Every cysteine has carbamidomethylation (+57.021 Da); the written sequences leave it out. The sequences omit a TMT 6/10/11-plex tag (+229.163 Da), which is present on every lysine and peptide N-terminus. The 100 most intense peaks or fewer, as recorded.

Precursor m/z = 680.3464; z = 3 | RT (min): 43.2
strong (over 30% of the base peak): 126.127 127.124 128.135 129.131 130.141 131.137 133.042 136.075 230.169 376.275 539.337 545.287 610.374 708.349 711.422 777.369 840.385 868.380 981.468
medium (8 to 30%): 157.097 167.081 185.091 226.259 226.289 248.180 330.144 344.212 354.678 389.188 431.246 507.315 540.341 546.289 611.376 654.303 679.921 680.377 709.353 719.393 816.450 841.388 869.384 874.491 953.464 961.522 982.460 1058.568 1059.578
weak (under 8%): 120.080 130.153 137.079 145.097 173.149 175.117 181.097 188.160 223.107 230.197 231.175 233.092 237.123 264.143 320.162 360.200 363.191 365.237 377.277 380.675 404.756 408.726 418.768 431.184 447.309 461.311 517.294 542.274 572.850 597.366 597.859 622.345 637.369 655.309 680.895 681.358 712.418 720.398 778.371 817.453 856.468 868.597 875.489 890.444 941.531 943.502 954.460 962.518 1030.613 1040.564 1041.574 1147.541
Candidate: NSNYCLPSYTAYK (very strong, 99%)
Mods: only the fixed ones | Molecular formula: C86[13C]8H141N19[15N]2O27S | Precursor error: -3.0 ppm | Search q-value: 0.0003
Annotation: 376.275 = y1 | 539.337 = y2 | 610.374 = y3 | 711.422 = y4 | 874.491 = y5 | 961.522 = y6 | 1058.568 = y7 | 344.212 = b1 | 431.246 = b2 | 545.287 = b3 | 708.349 = b4 | 868.380 = b5 | 981.468 = b6 | 856.468 = y5-H2O | 943.502 = y6-H2O | 1040.564 = y7-H2O | 1147.541 = b8-H2O | 517.294 = a3 | 840.385 = a5 | 953.464 = a6 | 157.097 = internal-PS-CO | 167.081 = internal-PS-H2O | 185.091 = internal-PS | 133.042 = imm. C(cam) | 136.075 = imm. Y | 230.169 = whole tag | 126.127 = reporter ion | 127.124 = reporter ion | 128.135 = reporter ion | 129.131 = reporter ion | 130.141 = reporter ion | 131.137 = reporter ion | 137.079 = imm. Y isotope | 231.175 = whole tag isotope | 377.277 = y1 isotope | 540.341 = y2 isotope | 546.289 = b3 isotope | 611.376 = y3 isotope | 709.353 = b4 isotope | 841.388 = a5 isotope | 869.384 = b5 isotope | 875.489 = y5 isotope | 954.460 = a6 isotope | 962.518 = y6 isotope | 1041.574 = y7-H2O isotope | 1059.578 = y7 isotope

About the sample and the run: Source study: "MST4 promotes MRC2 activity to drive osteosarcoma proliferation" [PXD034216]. The sample under study is from Homo sapiens. The sample: strain: SaOS-2; material: osteosarcoma cells; tmt mix: MST4 overexpression and empty vector control, three replicates each. Proteins were cut into peptides with trypsin. The peptide ions were fragmented by HCD; the mass spectrometer was Orbitrap Fusion.